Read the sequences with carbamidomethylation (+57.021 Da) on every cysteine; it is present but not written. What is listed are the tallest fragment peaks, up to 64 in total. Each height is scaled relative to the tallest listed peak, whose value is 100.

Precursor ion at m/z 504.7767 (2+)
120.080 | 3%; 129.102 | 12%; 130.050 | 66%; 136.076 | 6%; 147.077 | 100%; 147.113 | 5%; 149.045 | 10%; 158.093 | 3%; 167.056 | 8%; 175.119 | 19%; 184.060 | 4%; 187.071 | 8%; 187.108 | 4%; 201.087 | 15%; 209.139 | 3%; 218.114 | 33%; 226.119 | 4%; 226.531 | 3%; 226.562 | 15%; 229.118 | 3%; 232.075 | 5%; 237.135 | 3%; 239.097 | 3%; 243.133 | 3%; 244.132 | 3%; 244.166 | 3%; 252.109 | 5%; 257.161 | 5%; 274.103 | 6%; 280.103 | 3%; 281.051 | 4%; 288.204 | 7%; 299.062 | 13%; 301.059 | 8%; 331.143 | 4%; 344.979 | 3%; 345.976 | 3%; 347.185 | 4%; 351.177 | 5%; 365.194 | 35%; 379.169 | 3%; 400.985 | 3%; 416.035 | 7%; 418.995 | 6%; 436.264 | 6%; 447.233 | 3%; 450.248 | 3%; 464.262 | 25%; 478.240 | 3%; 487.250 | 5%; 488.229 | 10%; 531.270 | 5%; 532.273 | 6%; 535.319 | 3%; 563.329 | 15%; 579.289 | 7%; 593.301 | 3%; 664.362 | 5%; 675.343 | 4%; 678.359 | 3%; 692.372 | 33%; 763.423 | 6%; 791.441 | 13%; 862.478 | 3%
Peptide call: INHVVEVAQ [near certain, 99%]
Monoisotopic mass: 1007.5400 Da; Bonds covered: 6 of 8; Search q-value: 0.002; Source protein: Methyl-accepting chemotaxis protein (Ferpe_0367, H9UAG4); Protein positions: 309-317; Species: Fervidobacterium pennivorans; Observed mass: 1007.539 Da; Peptide ends: one end was not made by the enzyme
What each peak is: 130.050 y1-NH3+, 147.077 y1+, 201.087 y2-NH3+, 209.139 internal HV-CO, 218.114 y2+, 229.118 internal VE, 237.135 internal HV, 252.109 internal NH, 347.185 b3-H2O+, 351.177 internal NHV, 365.194 b3+, 436.264 a4+, 447.233 b4-NH3+, 450.248 internal NHVV, 464.262 b4+, 563.329 b5+, 675.343 b6-NH3+, 692.372 b6+, 791.441 b7+, 862.478 b8+

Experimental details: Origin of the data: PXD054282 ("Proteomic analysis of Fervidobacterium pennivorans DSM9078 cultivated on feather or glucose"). The sample material stems from Fervidobacterium pennivorans DSM 9078. Sample conditions: strain: DSM 9078; genome: CP003260. Digestion protease: trypsin. The spectra were recorded on Orbitrap Exploris 480.